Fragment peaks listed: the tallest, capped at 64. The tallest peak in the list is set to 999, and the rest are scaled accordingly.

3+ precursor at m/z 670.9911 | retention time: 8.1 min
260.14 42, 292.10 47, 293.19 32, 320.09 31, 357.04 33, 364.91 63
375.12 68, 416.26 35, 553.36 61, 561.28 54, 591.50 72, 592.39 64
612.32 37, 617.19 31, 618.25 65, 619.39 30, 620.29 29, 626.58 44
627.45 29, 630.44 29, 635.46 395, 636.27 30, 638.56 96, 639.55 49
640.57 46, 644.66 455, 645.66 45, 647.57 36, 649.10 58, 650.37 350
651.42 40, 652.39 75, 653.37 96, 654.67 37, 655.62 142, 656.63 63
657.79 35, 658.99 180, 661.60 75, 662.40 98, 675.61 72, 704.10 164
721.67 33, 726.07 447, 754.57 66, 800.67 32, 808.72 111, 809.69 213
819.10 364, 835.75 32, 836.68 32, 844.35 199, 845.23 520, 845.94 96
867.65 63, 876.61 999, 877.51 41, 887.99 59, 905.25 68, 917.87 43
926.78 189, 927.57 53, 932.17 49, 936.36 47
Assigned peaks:
416.26 y4
553.36 y5
652.39 y6
591.50 y12++
726.07 y15++
819.10 y16++
876.61 y17++
926.78 y18++
260.14 b2
375.12 b3
561.28 b4
662.40 b5
Peptide matches:
1. [+57.0215]-TTDWTPAGSTGQVVHGSPR: 85%
Calculated monoisotopic mass: 2009.9555 Da
Precursor error: -2.0 ppm
Protein match: Cartilage intermediate layer protein 1 (CILP, O75339)
Precursor neutral mass: 2009.951 Da
Order taken from the database: P6-A7, G8-V13, G16-R19

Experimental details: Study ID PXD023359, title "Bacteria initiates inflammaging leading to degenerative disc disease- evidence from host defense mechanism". The analysed material came from Homo sapiens. Sample details: clinical group: degenerated disc. The proteins had been digested by trypsin. Fragmentation by CID; spectra measured on LTQ Orbitrap Velos. Fragment masses are of low resolution, good to about 0.5 m/z.